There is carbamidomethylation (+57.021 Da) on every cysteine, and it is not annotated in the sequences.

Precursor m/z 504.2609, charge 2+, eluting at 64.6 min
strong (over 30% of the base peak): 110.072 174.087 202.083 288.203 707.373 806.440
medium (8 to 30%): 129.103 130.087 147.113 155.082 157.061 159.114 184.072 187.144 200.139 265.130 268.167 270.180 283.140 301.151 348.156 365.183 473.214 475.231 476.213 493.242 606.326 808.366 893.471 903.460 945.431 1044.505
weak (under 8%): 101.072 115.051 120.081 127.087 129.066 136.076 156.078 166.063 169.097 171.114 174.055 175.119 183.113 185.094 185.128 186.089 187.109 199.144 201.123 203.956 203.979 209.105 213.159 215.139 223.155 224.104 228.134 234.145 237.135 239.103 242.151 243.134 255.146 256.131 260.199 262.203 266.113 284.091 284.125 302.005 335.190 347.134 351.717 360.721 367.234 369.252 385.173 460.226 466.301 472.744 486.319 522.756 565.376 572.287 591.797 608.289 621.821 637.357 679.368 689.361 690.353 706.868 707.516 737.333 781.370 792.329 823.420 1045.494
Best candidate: NSVTLQW(+31.99)K, probability 90%
Mods: dioxidation on W7 | Calculated monoisotopic mass: 1006.5084 Da | Precursor mass error: -1.1 ppm | Intensity explained: 52% | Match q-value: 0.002 | Protein: Titin (TTN, Q8WZ42) | Organism: Homo sapiens | Order not shown by the fragments: none
Fragment ions: 147.113 (y1); 365.183 (y2); 493.242 (y3); 606.326 (y4); 707.373 (y5); 806.440 (y6); 893.471 (y7); 202.083 (b2); 301.151 (b3); 129.103 (y1-H2O); 130.087 (y1-NH3); 348.156 (y2-NH3); 475.231 (y3-H2O); 476.213 (y3-NH3); 689.361 (y5-H2O); 690.353 (y5-NH3); 184.072 (b2-H2O); 283.140 (b3-H2O); 284.125 (b3-NH3); 385.173 (b4-NH3); 174.087 (a2); 159.114 (internal SV-CO); 169.097 (internal SV-H2O); 183.113 (internal VT-H2O); 187.109 (internal SV); 187.144 (internal TL-CO); 201.123 (internal VT); 215.139 (internal TL); 242.151 (internal LQ); 347.134 (internal QW(+31.99)); 101.072 (Imm-Q)

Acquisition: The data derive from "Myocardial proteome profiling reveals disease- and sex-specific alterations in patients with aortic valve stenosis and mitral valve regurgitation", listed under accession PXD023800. organism=Homo sapiens. Conditions of this sample: run type: pooled QC; method: Q Exactive HF-X, label-free data-dependent acquisition, unfractionated. Digestion protease: trypsin. For these spectra the fragmentation method was HCD.